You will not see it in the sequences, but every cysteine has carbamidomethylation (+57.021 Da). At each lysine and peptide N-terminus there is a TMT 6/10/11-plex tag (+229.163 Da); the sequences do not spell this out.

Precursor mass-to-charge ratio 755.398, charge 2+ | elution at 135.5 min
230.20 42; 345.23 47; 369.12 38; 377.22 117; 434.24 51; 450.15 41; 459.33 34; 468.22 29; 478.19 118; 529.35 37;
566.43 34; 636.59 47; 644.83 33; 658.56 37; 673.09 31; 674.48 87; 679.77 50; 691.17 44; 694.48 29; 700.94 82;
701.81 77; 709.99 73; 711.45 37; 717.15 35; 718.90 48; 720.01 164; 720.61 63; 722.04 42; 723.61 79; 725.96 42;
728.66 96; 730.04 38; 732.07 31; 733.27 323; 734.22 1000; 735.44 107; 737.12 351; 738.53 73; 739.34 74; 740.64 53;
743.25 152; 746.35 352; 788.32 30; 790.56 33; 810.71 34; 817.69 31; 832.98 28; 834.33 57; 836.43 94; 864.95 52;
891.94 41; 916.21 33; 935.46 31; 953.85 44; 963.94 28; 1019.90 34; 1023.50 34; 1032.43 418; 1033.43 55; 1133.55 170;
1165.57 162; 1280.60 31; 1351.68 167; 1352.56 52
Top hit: FTPVCTTELGR
How sure: very high, 99%
Close rivals: n/a
Molecular formula: C63[13C]4H109N16[15N]O20S
Monoisotopic mass: 1508.7860 Da
Share of listed intensity explained: 29%
Bonds covered: 5 of 10
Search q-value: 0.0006
Source protein: Peroxiredoxin-6 (Prdx6, O35244)
Taxon: Rattus norvegicus
Precursor neutral mass: 1508.781 Da
Cleavage: one end was not made by the enzyme
Annotation:
| m/z | ion |
|---|---|
| 1032.43 | y9 |
| 746.35 | prec-H2O++ |
| 1133.55 | y10 |
| 1165.57 | b8 |
| 478.19 | b2 |
| 377.22 | b1 |
| 836.43 | y7 |
| 674.48 | b4 |
| 834.33 | b5 |
| 1033.43 | y9 M+1 |
| 345.23 | y3 |
| 450.15 | a2 |

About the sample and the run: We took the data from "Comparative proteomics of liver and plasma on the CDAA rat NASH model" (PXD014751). The sample material stems from Rattus norvegicus. Recorded for this sample: strain: Han Wistar (RjHan:WI); time: 12 weeks on diet; diet: CDAA and CSAA animals mixed in one TMT plex. Proteins were subjected to digestion with trypsin. Mass spectrometer Orbitrap Fusion Lumos, fragmentation CID. The fragment scans are low resolution (about ±0.5 m/z).